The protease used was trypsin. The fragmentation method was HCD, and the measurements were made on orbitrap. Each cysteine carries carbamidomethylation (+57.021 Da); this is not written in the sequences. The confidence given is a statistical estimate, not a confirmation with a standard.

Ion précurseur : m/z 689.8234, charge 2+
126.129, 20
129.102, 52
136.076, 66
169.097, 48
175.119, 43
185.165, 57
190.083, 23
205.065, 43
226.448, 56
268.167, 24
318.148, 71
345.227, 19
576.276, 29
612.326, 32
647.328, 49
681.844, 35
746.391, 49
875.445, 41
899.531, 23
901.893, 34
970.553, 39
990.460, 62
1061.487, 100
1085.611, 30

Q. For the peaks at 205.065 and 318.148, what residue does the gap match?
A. They sit 113.083 apart, and that matches leucine or isoleucine (L/I) (residue mass 113.084).

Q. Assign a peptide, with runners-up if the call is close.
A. M[Oxidation]GLADEVATYHR (confidence 99%)

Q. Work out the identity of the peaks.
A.
175.119	y1
647.328	y5
746.391	y6
875.445	y7
990.460	y8
1061.487	y9
205.065	b2
318.148	b3
136.076	imm. Y

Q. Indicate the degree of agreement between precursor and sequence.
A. m/z calculated: 689.8246. Resulting error: -1.8 ppm.